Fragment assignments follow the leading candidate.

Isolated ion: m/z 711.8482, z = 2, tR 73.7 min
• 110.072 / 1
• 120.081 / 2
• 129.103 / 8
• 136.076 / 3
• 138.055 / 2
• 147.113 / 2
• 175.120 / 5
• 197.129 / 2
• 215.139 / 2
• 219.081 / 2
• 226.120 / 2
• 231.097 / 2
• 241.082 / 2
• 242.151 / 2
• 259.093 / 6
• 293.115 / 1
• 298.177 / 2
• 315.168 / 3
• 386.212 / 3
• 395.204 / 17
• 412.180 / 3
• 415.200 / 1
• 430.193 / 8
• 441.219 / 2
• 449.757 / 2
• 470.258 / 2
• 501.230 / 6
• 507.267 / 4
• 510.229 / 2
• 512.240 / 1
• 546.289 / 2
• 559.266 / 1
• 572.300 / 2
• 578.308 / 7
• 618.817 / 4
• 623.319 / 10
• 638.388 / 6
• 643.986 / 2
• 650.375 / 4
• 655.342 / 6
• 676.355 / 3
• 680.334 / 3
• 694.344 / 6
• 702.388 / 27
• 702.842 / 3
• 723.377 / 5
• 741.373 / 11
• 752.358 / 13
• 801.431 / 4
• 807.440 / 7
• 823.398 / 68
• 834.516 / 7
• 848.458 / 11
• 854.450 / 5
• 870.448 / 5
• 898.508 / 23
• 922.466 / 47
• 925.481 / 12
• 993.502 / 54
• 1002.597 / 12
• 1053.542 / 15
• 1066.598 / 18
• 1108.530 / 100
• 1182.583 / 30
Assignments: [(175.120, "y1"), (395.204, "y3"), (510.229, "y4"), (623.319, "y5"), (752.358, "y6"), (823.398, "y7"), (922.466, "y8"), (993.502, "y9"), (1108.530, "y10"), (618.817, "y11(2+)"), (315.168, "b3"), (430.193, "b4"), (501.230, "b5"), (412.180, "b4-18"), (702.842, "precursor-18(2+)"), (242.151, "AVA internal"), (136.076, "Imm-Y")]
Candidate peptides:
1) DAKDAVAELDGYR, firm
Modifications: none
Mass error: +2.2 ppm
Intensity explained: 55%

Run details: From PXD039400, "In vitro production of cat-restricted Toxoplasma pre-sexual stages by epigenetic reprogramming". Species listed for the study: Homo sapiens and Toxoplasma gondii RH. Recorded for this sample: strain: RH AP2XII-1 mAID / AP2XI-2 mAID; material: infected human foreskin fibroblast cells; genotype: AP2XII-1 and AP2XI-2 conditional double knockdown (auxin-inducible degron); treatment: indole-3-acetic acid (AP2 depletion); time: 48 h; medium: DMEM with 10% fetal bovine serum. Digestion was done with trypsin. The instrument was Q Exactive HF.